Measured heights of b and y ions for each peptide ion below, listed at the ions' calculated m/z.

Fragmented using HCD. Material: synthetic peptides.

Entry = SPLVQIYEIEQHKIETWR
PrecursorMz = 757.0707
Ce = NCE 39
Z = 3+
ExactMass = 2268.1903
175.119, 90 [y1]
185.092, 89 [b2]
298.176, 100 [b3]
397.245, 21 [b4]
462.246, 34 [y3]
485.267, 23 [y7++]
591.289, 36 [y4]
670.359, 21 [y10++]
704.373, 73 [y5]
734.881, 20 [y11++]
816.412, 44 [y12++]
832.468, 61 [y6]
969.526, 72 [y7]
1097.585, 21 [y8]
1226.628, 45 [y9]
1468.754, 29 [y11]
1631.818, 26 [y12]

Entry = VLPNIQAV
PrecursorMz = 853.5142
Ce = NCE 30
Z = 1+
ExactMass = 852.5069
118.086, 25 [y1]
189.123, 1 [y2]
317.182, 100 [y3]
424.255, 68 [b4]
430.266, 10 [y4]
537.340, 29 [b5]
665.398, 25 [b6]
736.435, 28 [b7]

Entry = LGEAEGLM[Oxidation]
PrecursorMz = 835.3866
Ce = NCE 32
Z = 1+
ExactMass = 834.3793
166.053, 100 [y1]
171.113, 15 [b2]
279.137, 33 [y2]
300.155, 35 [b3]
336.159, 31 [y3]
371.193, 34 [b4]
465.201, 16 [y4]
500.235, 14 [b5]
536.238, 11 [y5]
557.257, 17 [b6]
670.341, 11 [b7]

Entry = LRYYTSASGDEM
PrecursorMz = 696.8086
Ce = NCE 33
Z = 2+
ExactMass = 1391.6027
150.058, 60 [y1]
270.192, 12 [b2]
279.101, 12 [y2]
394.128, 3 [y3]
428.222, 1 [b7++]
433.256, 7 [b3]
451.149, 3 [y4]
471.738, 3 [b8++]
538.181, 5 [y5]
557.762, 2 [b10++]
596.319, 21 [b4]
609.218, 2 [y6]
640.267, 3 [y11++]
784.399, 27 [b6]
855.436, 57 [b7]
942.468, 28 [b8]
999.489, 22 [b9]
1114.516, 100 [b10]
1243.559, 27 [b11]

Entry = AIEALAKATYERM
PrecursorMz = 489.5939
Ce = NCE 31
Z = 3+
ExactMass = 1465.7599
150.058, 30 [y1]
185.128, 36 [b2]
306.159, 5 [y2]
314.171, 18 [b3]
385.208, 7 [b4]
435.202, 5 [y3]
449.726, 16 [y7++]
485.245, 24 [y8++]
541.787, 18 [y9++]
577.305, 39 [y10++]
598.265, 10 [y4]
641.827, 100 [y11++]
698.369, 6 [y12++]
699.313, 27 [y5]
770.350, 46 [y6]
898.445, 21 [y7]
969.482, 15 [y8]
1082.566, 2 [y9]

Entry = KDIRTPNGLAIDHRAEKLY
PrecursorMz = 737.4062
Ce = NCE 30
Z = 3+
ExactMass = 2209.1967
182.081, 36 [y1]
244.129, 18 [b2]
295.165, 36 [y2]
423.260, 9 [y3]
458.754, 100 [y7++]
498.285, 27 [b9++]
533.804, 55 [b10++]
590.346, 36 [b11++]
608.328, 9 [y10++]
623.340, 9 [y5]
647.859, 9 [b12++]
882.479, 9 [b8]
894.479, 27 [b16++]
916.500, 45 [y7]
958.527, 55 [b17++]
984.045, 36 [y17++]
1015.069, 9 [b18++]
1031.527, 27 [y8]
1041.558, 9 [y18++]
1066.600, 18 [b10]
1144.611, 18 [y9]
1215.648, 18 [y10]
1294.711, 45 [b12]

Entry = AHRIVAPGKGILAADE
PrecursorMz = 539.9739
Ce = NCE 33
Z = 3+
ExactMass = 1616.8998
148.060, 100 [y1]
183.106, 2 [b3++]
209.103, 13 [b2]
239.648, 6 [b4++]
263.087, 99 [y2]
289.182, 27 [b5++]
324.701, 33 [b6++]
334.124, 7 [y3]
365.204, 15 [b3]
373.227, 3 [b7++]
401.738, 1 [b8++]
405.162, 2 [y4]
465.785, 9 [b9++]
478.288, 13 [b4]
494.296, 30 [b10++]
550.838, 18 [b11++]
577.357, 46 [b5]
607.380, 12 [b12++]
642.899, 15 [b13++]
648.394, 92 [b6]
678.417, 9 [b14++]
735.931, 23 [b15++]
745.447, 3 [b7]
802.468, 6 [b8]
930.563, 6 [b9]
970.520, 5 [y10]
987.585, 1 [b10]
1100.669, 1 [b11]

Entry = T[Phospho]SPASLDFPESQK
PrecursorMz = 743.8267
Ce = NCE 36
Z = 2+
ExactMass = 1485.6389
147.113, 14 [y1]
275.171, 8 [y2]
362.203, 38 [y3]
491.246, 5 [y4]
588.299, 100 [y5]
609.804, 9 [y11++]
735.367, 57 [y6]
850.394, 34 [y7]
963.478, 21 [y8]
1050.510, 44 [y9]
1121.547, 41 [y10]
1218.600, 9 [y11]
1305.632, 5 [y12]

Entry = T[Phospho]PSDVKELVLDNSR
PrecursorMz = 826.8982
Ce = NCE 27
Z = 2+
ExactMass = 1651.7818
175.119, 1 [y1]
262.151, 1 [y2]
376.194, 12 [y3]
481.133, 2 [b4]
491.221, 6 [y4]
537.301, 2 [y9++]
580.201, 1 [b5]
586.835, 9 [y10++]
604.305, 11 [y5]
644.349, 12 [y11++]
687.865, 45 [y12++]
703.373, 7 [y6]
736.391, 100 [y13++]
816.457, 9 [y7]
945.500, 15 [y8]
1049.491, 1 [b9]
1073.595, 13 [y9]
1172.663, 8 [y10]
1287.690, 6 [y11]
1374.722, 1 [y12]

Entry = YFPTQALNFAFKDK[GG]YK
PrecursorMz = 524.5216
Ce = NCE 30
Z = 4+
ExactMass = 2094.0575
147.113, 14 [y1]
310.176, 4 [y2]
311.139, 21 [b2]
471.756, 17 [y6++]
507.274, 24 [y7++]
509.239, 4 [b4]
552.314, 12 [y3]
580.809, 46 [y8++]
595.649, 29 [y14+++]
595.970, 28 [b14+++]
637.298, 16 [b5]
637.830, 100 [y9++]
644.672, 4 [y15+++]
667.341, 18 [y4]
694.372, 48 [y10++]
708.335, 28 [b6]
729.891, 82 [y11++]
793.920, 17 [y12++]
795.436, 17 [y5]
844.444, 20 [y13++]
942.504, 21 [y6]
1013.541, 17 [y7]

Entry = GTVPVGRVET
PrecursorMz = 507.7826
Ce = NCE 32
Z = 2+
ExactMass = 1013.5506
120.066, 4 [y1]
159.076, 4 [b2]
379.214, 72 [y7++]
428.748, 2 [y8++]
561.299, 29 [y5]
660.367, 22 [y6]
757.420, 100 [y7]
856.489, 2 [y8]
895.500, 1 [b9]

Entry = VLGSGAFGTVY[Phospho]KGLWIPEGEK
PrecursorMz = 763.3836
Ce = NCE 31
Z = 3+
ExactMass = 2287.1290
147.113, 4 [y1]
213.160, 23 [b2]
270.181, 6 [b3]
333.177, 12 [y3]
357.213, 1 [b4]
462.219, 3 [y4]
559.272, 100 [y5]
578.822, 1 [y10++]
659.316, 4 [b13++]
672.356, 16 [y6]
700.336, 5 [y11++]
749.871, 3 [y12++]
800.395, 3 [y13++]
828.905, 13 [y14++]
858.436, 12 [y7]
902.440, 17 [y15++]
937.958, 4 [y16++]
966.469, 12 [y17++]
971.520, 3 [y8]
1009.985, 6 [y18++]
1028.541, 11 [y9]
1038.495, 47 [y19++]
1095.038, 9 [y20++]
1156.636, 5 [y10]
1317.624, 1 [b13]
1399.666, 4 [y11]
1498.734, 1 [y12]
1599.782, 1 [y13]
1656.803, 1 [y14]

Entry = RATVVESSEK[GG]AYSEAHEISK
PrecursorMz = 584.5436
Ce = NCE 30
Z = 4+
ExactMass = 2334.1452
147.113, 14 [y1]
228.146, 1 [b2]
234.145, 18 [y2]
264.169, 4 [b5++]
307.169, 9 [y5++]
328.690, 9 [b6++]
329.193, 14 [b3]
342.687, 15 [y6++]
347.229, 9 [y3]
407.209, 2 [y7++]
428.262, 100 [b4]
450.725, 11 [y8++]
459.565, 7 [y11+++]
476.271, 14 [y4]
502.579, 5 [y12+++]
508.255, 2 [b13+++]
527.330, 88 [b5]
531.590, 16 [y13+++]
532.256, 25 [y9++]
560.601, 23 [y14+++]
567.775, 30 [y10++]
601.312, 6 [b10++]
603.615, 2 [y15+++]
613.330, 19 [y5]
620.634, 2 [b16+++]
636.638, 3 [y16+++]
636.831, 4 [b11++]
656.373, 61 [b6]
663.648, 8 [b17+++]
684.367, 16 [y6]
688.844, 36 [y11++]
701.343, 3 [b18+++]
718.362, 5 [b12++]
730.354, 3 [b19+++]
743.405, 23 [b7]
753.365, 18 [y12++]
796.881, 27 [y13++]
813.410, 10 [y7]
826.400, 3 [b14++]
830.437, 12 [b8]
840.397, 43 [y14++]
900.442, 24 [y8]
904.919, 25 [y15++]
954.453, 3 [y16++]
959.479, 13 [b9]
1063.505, 18 [y9]
1134.543, 11 [y10]